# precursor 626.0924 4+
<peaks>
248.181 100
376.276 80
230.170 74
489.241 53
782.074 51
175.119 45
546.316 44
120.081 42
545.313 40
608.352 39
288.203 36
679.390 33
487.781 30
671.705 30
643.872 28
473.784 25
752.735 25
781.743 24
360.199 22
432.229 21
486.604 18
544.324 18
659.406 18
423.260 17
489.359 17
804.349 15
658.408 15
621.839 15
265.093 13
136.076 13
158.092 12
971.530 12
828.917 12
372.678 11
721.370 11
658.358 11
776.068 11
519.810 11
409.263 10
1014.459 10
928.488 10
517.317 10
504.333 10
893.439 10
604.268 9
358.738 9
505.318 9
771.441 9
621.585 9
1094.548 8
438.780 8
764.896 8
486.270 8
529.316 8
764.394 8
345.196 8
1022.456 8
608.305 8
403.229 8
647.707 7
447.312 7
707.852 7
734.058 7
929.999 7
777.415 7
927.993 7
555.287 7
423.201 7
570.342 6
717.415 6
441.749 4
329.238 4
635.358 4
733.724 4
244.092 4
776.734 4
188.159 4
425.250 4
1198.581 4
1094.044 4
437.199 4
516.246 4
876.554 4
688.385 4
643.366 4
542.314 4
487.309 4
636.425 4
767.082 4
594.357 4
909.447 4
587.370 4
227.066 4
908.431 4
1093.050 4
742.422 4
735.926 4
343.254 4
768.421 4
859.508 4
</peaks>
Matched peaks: 158.092 -> y1-NH3 | 175.119 -> y1 | 230.170 -> cleaved tag | 244.092 -> internal EGG | 358.738 -> b2++ | 360.199 -> y4 | 423.260 -> b3++ | 487.781 -> b4++ | 489.241 -> y5 | 516.246 -> y10++ | 544.324 -> b5++ | 604.268 -> y6 | 608.305 -> y12++ | 608.352 -> b6++ | 621.585 -> prec-H2O++++ | 621.839 -> prec-NH3++++ | 635.358 -> b7-NH3++ | 643.872 -> b7++ | 671.705 -> b14+++ | 679.390 -> b8++ | 707.852 -> y14++ | 733.724 -> b16+++ | 734.058 -> b16+++ isotope | 735.926 -> b9++ | 752.735 -> b17+++ | 764.394 -> y15++ | 764.896 -> y15++ isotope | 771.441 -> b10++ | 804.349 -> y8 | 828.917 -> y16++ | 893.439 -> y17++ | 1014.459 -> y10-NH3 | 1198.581 -> y12-NH3
Rank 1: (tmt)-K(tmt)EEELQAALARAEDEGGAR
Chance of being right: 99%
Competing matches: nothing close
PTMs: a TMT 6/10/11-plex tag on the N-terminus and a TMT 6/10/11-plex tag on K1
Molecular formula: C99[13C]8H179N29[15N]2O37
Monoisotopic mass: 2500.3287 Da
Error: +4.7 ppm
Intensity explained: 40%
Neutral mass: 2500.340 Da

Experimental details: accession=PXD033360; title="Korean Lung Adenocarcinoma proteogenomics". Biological source: Homo sapiens. Proteogenomic study of lung adenocarcinoma in never-smokers lacking EGFR and ALK alterations, integrating genome, transcriptome and TMT-based proteome and phosphoproteome of tumors and adjacent normal tissue. Tumors were classified into proliferation, immune, angiogenesis and metabolism subgroups with distinct outcomes. Each run is one high-pH fraction of a TMT 10-plex set mixing several patients' samples. Conditions of this sample: material: lung tissue; clinical group: never-smoker lung adenocarcinoma without EGFR or ALK alteration; extract: tryptic peptides, high-pH reversed-phase fraction, global proteome; fraction: 23. Proteolytic enzyme: trypsin. Fragmentation: HCD; instrument: Q Exactive.